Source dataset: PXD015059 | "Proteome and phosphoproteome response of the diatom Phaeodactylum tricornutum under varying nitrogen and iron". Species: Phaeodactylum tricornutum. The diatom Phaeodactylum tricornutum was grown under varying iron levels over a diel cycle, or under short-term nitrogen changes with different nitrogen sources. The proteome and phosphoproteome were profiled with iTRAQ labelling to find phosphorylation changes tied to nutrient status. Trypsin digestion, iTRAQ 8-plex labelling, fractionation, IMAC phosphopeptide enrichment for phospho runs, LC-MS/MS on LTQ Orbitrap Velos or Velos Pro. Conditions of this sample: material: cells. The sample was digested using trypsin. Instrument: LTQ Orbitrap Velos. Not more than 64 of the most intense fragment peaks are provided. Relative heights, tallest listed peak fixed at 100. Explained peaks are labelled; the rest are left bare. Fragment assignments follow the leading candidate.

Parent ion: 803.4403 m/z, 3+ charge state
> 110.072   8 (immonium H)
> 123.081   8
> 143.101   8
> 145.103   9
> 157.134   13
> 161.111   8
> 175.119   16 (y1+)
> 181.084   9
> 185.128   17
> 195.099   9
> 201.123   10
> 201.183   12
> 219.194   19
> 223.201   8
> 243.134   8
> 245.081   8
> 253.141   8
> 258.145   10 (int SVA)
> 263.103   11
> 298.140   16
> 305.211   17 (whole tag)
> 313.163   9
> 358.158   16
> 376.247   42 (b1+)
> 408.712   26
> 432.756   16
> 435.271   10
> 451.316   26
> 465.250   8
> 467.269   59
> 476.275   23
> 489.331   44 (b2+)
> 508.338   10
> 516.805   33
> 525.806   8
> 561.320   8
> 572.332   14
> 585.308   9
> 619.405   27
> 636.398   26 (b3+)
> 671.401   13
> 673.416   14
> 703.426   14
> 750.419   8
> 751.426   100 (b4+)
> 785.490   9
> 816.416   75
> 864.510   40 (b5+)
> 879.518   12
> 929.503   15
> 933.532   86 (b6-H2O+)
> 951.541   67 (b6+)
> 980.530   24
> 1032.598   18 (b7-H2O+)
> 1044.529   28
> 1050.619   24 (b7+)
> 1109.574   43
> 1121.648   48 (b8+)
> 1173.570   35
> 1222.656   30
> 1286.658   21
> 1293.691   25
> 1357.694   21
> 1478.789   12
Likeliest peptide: (itraq8)-ALFDLSVAIENLPMHFMR (probable)
Mods: an iTRAQ 8-plex tag on the N-terminus
Elemental formula: C103[13C]7H174N27[15N]O28S2
Calculated monoisotopic mass: 2407.2699 Da
Error: +12.1 ppm
Matched intensity: 38%
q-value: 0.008
Neutral mass: 2407.299 Da